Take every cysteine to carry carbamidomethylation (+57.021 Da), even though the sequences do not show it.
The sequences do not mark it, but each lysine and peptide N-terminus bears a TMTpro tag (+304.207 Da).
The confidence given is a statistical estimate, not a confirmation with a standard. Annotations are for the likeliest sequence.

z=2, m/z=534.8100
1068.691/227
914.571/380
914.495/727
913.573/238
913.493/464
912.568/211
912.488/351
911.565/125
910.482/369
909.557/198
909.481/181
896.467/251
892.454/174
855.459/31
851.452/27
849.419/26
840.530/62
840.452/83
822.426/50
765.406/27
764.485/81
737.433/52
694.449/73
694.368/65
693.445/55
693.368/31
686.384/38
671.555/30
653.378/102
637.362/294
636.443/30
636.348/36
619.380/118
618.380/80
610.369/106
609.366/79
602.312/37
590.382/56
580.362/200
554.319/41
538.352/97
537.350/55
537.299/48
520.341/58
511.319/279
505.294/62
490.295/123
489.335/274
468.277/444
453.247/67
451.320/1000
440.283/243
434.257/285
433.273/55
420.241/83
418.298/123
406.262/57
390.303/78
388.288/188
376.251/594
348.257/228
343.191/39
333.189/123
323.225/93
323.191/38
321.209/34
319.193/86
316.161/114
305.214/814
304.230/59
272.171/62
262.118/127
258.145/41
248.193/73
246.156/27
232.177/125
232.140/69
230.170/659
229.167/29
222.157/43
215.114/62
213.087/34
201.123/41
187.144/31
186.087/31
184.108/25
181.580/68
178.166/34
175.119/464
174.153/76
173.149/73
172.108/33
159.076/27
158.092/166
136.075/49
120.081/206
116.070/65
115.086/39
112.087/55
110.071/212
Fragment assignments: Imm-R-NH3 112.087, Imm-F 120.081, y1-NH3 158.092, y1 175.119, y2-NH3 215.114, y2 232.140, tag ion 305.214, y3-NH3 316.161, y3 333.189, a1 348.257, b1 376.251, b2 433.273, b3 490.295, a4 609.366, y6 636.348, b4 637.362, y7 693.368
Putative IDs:
* AGGFVTGR [0.99]
Modified residues: only the fixed ones
Molecular formula: C41[13C]7H78N12[15N]2O13
Theoretical neutral mass: 1067.6048 Da
Error: +0.6 ppm
Share of listed intensity explained: 24%
Backbone bonds with an ion: 7 of 7
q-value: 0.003
Precursor neutral mass: 1067.605 Da
Residues whose order the peaks leave open: none

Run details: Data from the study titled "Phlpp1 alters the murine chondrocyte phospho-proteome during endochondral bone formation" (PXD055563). The sample under study is from Mus musculus. Proteolysis was carried out with trypsin. Recorded on Orbitrap Fusion Lumos.